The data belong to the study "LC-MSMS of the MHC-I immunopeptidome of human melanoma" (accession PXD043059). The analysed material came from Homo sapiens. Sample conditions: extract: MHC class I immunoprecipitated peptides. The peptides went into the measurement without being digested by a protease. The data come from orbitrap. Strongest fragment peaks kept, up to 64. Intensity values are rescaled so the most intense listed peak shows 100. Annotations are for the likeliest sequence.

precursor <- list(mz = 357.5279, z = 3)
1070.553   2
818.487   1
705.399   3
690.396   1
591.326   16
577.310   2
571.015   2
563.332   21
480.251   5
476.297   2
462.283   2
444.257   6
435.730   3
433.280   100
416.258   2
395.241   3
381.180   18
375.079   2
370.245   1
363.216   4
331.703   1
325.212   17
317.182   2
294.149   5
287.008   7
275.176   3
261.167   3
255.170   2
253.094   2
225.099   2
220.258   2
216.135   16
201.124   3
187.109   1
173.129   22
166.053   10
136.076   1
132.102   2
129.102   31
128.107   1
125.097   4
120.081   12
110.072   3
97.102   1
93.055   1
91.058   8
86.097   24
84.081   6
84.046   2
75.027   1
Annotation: 166.05 [y1 +M(+15.99)] | 294.15 [y2 +K] | 381.18 [y3 +S] | 480.25 [y4 +V] | 435.73 [y7^2 +RSF] | 201.12 [b2 +SI] | 444.26 [b4 +RS] | 591.33 [b5 +F] | 690.40 [b6 +V] | 317.18 [y3-64] | 173.13 [a2] | 563.33 [a5] | 84.08 [immonium K-17] | 86.10 [immonium L/I] | 120.08 [immonium F]
Best match: SIRSFVSKM(+15.99) (prob. 0.99)
Modified residues: oxidation on M9
Theoretical neutral mass: 1069.5590 Da
Precursor error: +2.7 ppm
Backbone bonds with an ion: 6 of 8
Protein: Trafficking protein particle complex subunit 1 (TRAPPC1, Q9Y5R8)
Species: Homo sapiens
Observed mass: 1069.562 Da
Order not shown by the fragments: S1-I2, R3-S4